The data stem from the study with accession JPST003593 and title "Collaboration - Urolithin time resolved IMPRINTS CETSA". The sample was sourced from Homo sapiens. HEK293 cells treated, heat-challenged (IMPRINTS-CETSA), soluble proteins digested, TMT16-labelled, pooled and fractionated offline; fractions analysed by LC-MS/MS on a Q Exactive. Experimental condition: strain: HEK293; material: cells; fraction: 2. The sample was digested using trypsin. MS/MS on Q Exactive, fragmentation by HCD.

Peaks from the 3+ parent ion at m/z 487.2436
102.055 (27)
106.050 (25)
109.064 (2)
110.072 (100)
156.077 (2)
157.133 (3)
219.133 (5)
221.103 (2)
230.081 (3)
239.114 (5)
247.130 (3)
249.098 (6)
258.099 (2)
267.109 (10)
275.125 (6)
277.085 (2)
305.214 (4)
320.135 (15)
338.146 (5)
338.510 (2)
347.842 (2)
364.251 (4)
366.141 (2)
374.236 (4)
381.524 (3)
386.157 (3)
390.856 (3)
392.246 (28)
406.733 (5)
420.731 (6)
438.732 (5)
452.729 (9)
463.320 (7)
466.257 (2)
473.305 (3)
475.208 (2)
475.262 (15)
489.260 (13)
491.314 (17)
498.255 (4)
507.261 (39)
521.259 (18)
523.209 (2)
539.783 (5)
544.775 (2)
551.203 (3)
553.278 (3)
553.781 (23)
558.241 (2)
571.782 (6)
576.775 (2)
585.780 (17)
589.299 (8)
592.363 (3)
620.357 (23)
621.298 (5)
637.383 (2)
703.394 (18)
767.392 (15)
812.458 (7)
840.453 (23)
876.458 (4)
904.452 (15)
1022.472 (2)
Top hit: [TMTpro]-SVEM[Oxidation]HHEALS (prob. 99%)
Modified residues: a TMTpro tag on the N-terminus and oxidation on M4
Theoretical neutral mass: 1458.7098 Da
Matched intensity: 70%
Bonds covered: 9 of 9
Observed mass: 1458.709 Da
Peak assignments: 106.05: y1, 219.13: y2, 392.25: b1, 491.31: b2, 620.36: b3, 767.39: b4, 904.45: b5, 452.73: b5^2, 521.26: b6^2, 585.78: b7^2, 621.30: b8^2, 473.31: b2-H2O, 703.39: b4-CH4SO, 840.45: b5-CH4SO, 576.78: b7-H2O^2, 364.25: a1, 463.32: a2, 592.36: a3, 876.46: a5, 239.11: internal HE-CO, 247.13: internal HH-CO, 249.10: internal HE-H2O, 267.11: internal HE, 275.13: internal HH, 277.09: internal EM[Oxidation], 320.14: internal HEA-H2O, 338.15: internal HEA, 475.21: internal HHEA, 551.20: internal EM[Oxidation]HH, 102.06: immonium E, 110.07: immonium H, 305.21: tag ion